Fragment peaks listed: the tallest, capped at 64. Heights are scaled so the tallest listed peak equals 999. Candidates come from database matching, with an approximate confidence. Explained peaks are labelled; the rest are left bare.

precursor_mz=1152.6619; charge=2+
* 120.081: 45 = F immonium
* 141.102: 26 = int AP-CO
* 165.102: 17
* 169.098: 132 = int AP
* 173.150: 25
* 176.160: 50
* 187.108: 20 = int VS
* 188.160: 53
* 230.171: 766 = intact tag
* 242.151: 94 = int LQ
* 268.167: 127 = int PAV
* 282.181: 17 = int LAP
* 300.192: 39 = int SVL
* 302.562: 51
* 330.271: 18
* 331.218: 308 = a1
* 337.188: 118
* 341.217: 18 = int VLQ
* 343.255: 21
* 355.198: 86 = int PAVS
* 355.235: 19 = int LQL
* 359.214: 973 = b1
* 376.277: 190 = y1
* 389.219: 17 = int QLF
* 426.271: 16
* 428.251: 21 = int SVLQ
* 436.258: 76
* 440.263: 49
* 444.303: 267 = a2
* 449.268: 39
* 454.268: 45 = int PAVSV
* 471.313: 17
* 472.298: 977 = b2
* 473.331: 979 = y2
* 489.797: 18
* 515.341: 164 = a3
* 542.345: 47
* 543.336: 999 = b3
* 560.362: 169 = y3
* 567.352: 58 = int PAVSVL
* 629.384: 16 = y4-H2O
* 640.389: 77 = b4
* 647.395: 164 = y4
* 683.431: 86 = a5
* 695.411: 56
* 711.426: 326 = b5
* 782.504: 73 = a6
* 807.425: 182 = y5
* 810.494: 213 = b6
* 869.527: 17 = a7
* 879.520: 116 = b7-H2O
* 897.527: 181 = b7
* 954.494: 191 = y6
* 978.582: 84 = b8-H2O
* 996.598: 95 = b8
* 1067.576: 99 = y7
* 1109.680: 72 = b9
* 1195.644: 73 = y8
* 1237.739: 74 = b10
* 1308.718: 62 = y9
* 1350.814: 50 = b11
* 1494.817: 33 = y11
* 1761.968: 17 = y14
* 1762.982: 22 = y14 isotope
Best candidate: [+229.1629]-ELAPAVSVLQLFC[+57.0215]SSPK[+229.1629]
Estimated probability: 0.99
PTMs: a TMT 6/10/11-plex tag on the N-terminus, carbamidomethylation on C13 and a TMT 6/10/11-plex tag on K17 | Theoretical neutral mass: 2303.2965 Da | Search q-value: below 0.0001 | Measured neutral mass: 2303.309 Da | Residues the ladder does not order: none

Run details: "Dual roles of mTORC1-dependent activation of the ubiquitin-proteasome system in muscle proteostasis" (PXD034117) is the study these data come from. Taxonomy: Mus musculus. Digestion enzyme: trypsin. Spectra from Q Exactive HF.